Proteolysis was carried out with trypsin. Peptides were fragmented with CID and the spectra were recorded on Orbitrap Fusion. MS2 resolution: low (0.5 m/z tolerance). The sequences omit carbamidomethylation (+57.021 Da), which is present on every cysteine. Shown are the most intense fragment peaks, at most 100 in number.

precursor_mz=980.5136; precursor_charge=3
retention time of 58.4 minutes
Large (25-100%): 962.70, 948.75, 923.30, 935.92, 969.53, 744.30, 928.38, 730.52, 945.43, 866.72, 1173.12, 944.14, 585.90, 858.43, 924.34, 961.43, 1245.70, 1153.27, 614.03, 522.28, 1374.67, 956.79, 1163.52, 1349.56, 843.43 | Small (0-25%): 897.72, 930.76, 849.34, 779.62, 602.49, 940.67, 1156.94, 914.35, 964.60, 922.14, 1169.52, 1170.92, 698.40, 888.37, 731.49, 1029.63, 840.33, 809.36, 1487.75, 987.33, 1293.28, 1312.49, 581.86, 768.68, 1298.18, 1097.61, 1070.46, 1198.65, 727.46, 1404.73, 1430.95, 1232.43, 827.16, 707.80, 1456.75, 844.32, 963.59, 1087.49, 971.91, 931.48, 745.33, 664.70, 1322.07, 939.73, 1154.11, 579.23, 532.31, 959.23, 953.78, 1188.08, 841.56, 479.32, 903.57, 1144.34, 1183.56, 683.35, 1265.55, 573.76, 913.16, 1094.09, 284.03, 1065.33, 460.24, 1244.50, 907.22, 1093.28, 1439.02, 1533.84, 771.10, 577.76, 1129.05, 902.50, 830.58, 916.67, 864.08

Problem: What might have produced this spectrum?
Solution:
1) QAREENDNLQLAALEQEEKQAATLAR [high]

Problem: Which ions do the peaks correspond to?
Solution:
m/z 460.24: y4
m/z 479.32: b8(2+)
m/z 602.49: y6
m/z 727.46: b13(2+)
m/z 730.52: y7
m/z 731.49: y7 M+1
m/z 744.30: y13(2+)
m/z 779.62: y14(2+)
m/z 843.43: b7
m/z 844.32: b7 M+1
m/z 858.43: y8
m/z 935.92: y17(2+)
m/z 969.53: y9-H2O
m/z 1070.46: b9
m/z 1163.52: y21(2+)
m/z 1169.52: b20(2+)
m/z 1198.65: b10
m/z 1244.50: y11